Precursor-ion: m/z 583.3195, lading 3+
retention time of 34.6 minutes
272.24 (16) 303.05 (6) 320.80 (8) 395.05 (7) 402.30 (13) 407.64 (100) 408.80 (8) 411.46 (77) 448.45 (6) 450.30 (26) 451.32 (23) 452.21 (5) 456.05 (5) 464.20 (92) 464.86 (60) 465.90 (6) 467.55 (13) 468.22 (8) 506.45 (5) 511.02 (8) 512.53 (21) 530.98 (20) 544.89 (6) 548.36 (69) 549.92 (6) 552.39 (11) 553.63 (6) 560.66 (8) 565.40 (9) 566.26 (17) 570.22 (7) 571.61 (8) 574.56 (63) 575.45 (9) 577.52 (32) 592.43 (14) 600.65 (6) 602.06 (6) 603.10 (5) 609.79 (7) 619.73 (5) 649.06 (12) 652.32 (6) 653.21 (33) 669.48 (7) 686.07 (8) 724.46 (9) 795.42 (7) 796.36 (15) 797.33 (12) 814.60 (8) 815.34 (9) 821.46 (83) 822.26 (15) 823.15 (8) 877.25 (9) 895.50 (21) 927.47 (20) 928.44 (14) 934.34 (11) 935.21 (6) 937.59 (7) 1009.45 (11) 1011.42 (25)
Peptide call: [+304.2071]-NEHELPASDK[+304.2071] - 99%
Molecular formula: C63[13C]14H124N16[15N]4O25 | Monoisotopic mass: 1746.9398 Da | Share of listed intensity explained: 52% | Bond coverage: 6 of 9 | Organism: Homo sapiens | Observed mass: 1746.937 Da
What each peak is:
m/z 407.64: b4^2+
m/z 464.20: b5^2+
m/z 821.46: y5
m/z 411.46: y5^2+
m/z 548.36: b7^2+ or b2
m/z 653.21: y3
m/z 577.52: prec-H2O^3+
m/z 451.32: y1
m/z 927.47: b5
m/z 566.26: y2
m/z 822.26: y5 13C
m/z 796.36: b4-H2O
m/z 928.44: b5 13C
m/z 402.30: y5-H2O^2+
m/z 724.46: y4
m/z 452.21: y1 13C

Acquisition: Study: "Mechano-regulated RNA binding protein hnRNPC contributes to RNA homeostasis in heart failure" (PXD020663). organism=Homo sapiens. The sample was digested using trypsin. Fragmentation was carried out by CID, with Orbitrap Fusion Lumos as the instrument. Fragments were measured at unit resolution, so match them within 0.5 m/z.